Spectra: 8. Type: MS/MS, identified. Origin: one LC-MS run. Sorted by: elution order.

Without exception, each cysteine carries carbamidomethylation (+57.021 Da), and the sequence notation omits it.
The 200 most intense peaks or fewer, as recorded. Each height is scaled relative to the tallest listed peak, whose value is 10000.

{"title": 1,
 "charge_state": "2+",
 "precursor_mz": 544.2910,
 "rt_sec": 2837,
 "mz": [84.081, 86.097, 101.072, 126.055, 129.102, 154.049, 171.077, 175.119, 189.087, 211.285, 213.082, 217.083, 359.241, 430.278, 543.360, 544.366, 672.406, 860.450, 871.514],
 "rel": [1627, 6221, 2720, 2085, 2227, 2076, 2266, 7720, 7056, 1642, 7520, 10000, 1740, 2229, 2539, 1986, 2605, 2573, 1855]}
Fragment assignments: b2 (217.08) | y1 (175.12) | a2 (189.09) | immonium L/I (86.10) | immonium Q (101.07) | y6 (672.41) | y4 (430.28) | y3 (359.24)
Potential peptides:
#1 SEAQELALAR, 99%
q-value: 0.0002
Precursor neutral mass: 1086.567 Da

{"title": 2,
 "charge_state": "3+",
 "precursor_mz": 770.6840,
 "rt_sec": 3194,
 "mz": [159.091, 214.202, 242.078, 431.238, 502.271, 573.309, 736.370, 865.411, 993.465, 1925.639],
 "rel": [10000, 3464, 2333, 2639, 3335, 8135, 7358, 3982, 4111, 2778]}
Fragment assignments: immonium W (159.09) | y6 (573.31) | y7 (736.37) | y9 (993.47) | y8 (865.41) | y5 (502.27) | y4 (431.24)
Potential peptides:
#1 EGSDEAREKWEQEYAAAQGR, 90%
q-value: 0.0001
Precursor neutral mass: 2309.030 Da

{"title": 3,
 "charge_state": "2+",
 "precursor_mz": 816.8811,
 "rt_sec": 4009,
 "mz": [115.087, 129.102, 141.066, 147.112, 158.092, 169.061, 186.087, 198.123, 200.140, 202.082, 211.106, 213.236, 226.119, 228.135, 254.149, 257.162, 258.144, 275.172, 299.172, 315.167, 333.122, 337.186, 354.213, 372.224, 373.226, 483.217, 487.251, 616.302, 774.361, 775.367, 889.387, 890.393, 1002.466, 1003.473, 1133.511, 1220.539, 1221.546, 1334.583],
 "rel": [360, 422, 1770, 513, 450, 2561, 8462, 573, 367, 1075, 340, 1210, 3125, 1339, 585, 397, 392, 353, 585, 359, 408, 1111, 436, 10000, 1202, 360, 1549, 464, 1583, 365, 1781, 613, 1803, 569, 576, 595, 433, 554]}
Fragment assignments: y3 (372.22) | b2 (186.09) | internal PQ (226.12) | b2-NH3 (169.06) | y9 (1002.47) | y8 (889.39) | y7 (774.36) | y4 (487.25) | internal NI (228.14) | y3 iso1 (373.23) | internal NS (202.08) | y8 iso1 (890.39) | y11 (1220.54) | b3 (299.17) | y10 (1133.51) | internal PQ-CO (198.12) | y9 iso1 (1003.47) | y12 (1334.58) | y1 (147.11) | y5 (616.30) | a2 (158.09) | y3-H2O (354.21) | y11 iso1 (1221.55) | y1-H2O (129.10) | internal NSM (333.12) | y2-H2O (257.16) | y2-NH3 (258.14) | internal NI-CO (200.14) | y7 iso1 (775.37) | b5-NH3 (483.22) | internal INS (315.17) | y2 (275.17)
Potential peptides:
#1 ANINSMLDSAEDPQK, 99%
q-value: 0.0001
Precursor neutral mass: 1631.748 Da

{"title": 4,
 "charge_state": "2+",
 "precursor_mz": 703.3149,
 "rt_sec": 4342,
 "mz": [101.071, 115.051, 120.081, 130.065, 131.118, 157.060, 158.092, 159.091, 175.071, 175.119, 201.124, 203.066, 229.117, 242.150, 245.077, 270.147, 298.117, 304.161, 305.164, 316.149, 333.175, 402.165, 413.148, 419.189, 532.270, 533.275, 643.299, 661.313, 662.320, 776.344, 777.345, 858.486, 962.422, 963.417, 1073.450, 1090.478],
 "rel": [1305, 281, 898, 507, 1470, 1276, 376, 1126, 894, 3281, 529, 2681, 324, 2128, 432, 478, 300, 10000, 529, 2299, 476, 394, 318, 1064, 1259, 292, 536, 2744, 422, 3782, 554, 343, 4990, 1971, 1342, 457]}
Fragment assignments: y2 (304.16) | y7 (962.42) | y6 (776.34) | y1 (175.12) | y5 (661.31) | b2 (203.07) | b3 (316.15) | internal LQ (242.15) | y7 iso1 (963.42) | y8-NH3 (1073.45) | immonium Q (101.07) | y4 (532.27) | immonium W (159.09) | y3 (419.19) | a2 (175.07) | y6 iso1 (777.35) | y5-H2O (643.30) | y2 iso1 (305.16) | internal DL-CO (201.12) | y8 (1090.48) | internal DE (245.08) | y5 iso1 (662.32) | y3-NH3 (402.17) | y1-NH3 (158.09) | internal DL (229.12) | y4 iso1 (533.28)
Potential peptides:
#1 SDLQWDEIDER, 99%
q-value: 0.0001
Precursor neutral mass: 1404.615 Da

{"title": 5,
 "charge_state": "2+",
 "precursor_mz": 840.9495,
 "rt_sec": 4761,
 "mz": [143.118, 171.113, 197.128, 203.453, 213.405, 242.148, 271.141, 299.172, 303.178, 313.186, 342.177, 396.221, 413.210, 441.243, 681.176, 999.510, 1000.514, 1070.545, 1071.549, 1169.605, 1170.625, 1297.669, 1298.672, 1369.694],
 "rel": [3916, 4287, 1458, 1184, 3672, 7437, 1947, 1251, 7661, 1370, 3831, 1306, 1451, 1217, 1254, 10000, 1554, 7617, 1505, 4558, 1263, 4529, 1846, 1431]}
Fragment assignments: y9 (999.51) | y3 (303.18) | y10 (1070.55) | b3 (242.15) | y11 (1169.61) | y13 (1297.67) | b2 (171.11) | a2 (143.12) | internal AAAG (271.14) | y13 iso1 (1298.67) | y9 iso1 (1000.51) | y10 iso1 (1071.55) | b4 (313.19) | internal AGAV (299.17) | b6 (441.24)
Potential peptides:
#1 AVAAAGAVAPLIEEDARG, 99%
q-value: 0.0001
Precursor neutral mass: 1679.884 Da

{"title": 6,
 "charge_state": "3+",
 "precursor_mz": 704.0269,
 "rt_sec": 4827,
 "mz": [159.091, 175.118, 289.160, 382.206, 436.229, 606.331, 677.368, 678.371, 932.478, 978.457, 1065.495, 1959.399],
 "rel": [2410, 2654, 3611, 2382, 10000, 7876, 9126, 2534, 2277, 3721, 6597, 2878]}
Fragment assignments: b4 (436.23) | y7 (677.37) | y6 (606.33) | y11 (1065.50) | y10 (978.46) | y3 (289.16) | y1 (175.12) | y7 iso1 (678.37)
Potential peptides:
#1 INAHGPLATGLSGEDAGLFGGR, 90%
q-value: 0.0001
Precursor neutral mass: 2109.059 Da

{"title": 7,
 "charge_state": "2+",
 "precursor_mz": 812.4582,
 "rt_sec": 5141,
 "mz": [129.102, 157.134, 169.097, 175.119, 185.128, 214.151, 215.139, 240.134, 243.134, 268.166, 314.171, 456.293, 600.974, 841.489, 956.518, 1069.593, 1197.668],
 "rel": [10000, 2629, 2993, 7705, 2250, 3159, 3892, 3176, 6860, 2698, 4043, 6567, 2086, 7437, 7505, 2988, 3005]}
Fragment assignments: y1 (175.12) | y9 (956.52) | y8 (841.49) | b2 (243.13) | y4 (456.29) | b3 (314.17) | a2 (215.14) | y11 (1197.67) | y10 (1069.59) | internal LA-CO (157.13) | internal LA (185.13)
Potential peptides:
#1 ELALQIDGTVQPIAR, 99%
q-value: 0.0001
Precursor neutral mass: 1622.902 Da

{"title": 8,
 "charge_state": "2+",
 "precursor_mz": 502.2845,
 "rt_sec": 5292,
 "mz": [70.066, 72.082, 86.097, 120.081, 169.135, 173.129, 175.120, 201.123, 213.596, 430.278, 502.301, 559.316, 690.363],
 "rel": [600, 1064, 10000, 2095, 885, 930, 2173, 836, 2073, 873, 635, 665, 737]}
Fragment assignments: immonium L/I (86.10) | y1 (175.12) | a2 (173.13) | y4 (430.28) | b2 (201.12) | y6 (690.36) | y5 (559.32)
Potential peptides:
#1 LSLMEALAR, 99%
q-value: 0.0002
Precursor neutral mass: 1002.554 Da

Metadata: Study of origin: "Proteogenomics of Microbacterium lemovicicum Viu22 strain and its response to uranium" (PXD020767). The sample was taken from Microbacterium sp. LEw-1055. Shotgun proteomics of the bacterium Microbacterium lemovicicum Viu22 exposed to 10 µM uranyl nitrate versus an untreated control, sampled at 30 min, 4 h and 24 h. Proteins were identified against a database derived from the strain's complete genome. Experimental condition: strain: Viu22. The enzyme used for digestion was trypsin. Spectra were acquired on Q Exactive HF.